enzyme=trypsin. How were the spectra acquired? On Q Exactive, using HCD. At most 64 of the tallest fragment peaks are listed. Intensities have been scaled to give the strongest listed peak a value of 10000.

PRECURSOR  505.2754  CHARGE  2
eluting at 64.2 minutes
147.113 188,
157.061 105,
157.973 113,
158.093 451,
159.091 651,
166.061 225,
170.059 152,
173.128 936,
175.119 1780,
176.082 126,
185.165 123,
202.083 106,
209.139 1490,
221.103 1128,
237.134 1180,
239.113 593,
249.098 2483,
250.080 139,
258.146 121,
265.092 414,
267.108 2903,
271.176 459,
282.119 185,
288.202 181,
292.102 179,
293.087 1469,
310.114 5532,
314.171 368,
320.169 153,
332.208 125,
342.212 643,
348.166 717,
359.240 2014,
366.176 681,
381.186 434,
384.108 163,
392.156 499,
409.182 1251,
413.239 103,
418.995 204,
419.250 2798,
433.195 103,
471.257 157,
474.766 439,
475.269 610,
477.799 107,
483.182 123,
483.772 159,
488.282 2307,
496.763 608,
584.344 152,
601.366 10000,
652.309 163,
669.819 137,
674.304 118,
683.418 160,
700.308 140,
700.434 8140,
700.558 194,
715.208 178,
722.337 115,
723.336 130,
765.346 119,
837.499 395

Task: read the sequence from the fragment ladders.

The precursor's neutral mass is 1008.536 Da, given m/z 505.2754 and charge 2+.

We read the y series from the C-terminus, starting from water plus a proton (19.018):
y1 175.119: +156.101 = R
y2 288.202: +113.083 = L/I
y3 359.240: +71.038 = A
y4 488.282: +129.042 = E
y5 601.366: +113.084 = L/I
y6 700.434: +99.068 = V
y7 837.499: +137.065 = H
From the final y ion to the full peptide (MH+): 172.04 = possibly D + G (order not shown)

b-ion series, N-terminus onward, starting at 1.007 (a proton):
b 310.114: +309.107 = a gap, left open
b 409.182: +99.068 = V

Putting the steps together: (172.04 Da)HVLEALR. This is not a full sequence. Each L may be isoleucine.

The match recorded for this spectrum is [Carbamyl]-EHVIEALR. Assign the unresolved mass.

172.04: [Carbamyl]-E, 172.048 by calculation
Peptide mass: 1008.535 Da (calculated).

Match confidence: 0.90
Explained peaks: 158.093: y1-NH3, 175.119: y1, 209.139: int. HV-CO, 237.134: int. HV, 271.176: y2-NH3, 282.119: a2, 288.202: y2, 292.102: b2-H2O, 310.114: b2, 314.171: int. IEA, 342.212: y3-NH3, 359.240: y3, 381.186: a3, 409.182: b3, 413.239: int. VIEA, 419.250: y7^2, 471.257: y4-NH3, 488.282: y4, 496.763: precursor-NH3^2, 584.344: y5-NH3, 601.366: y5, 700.434: y6, 837.499: y7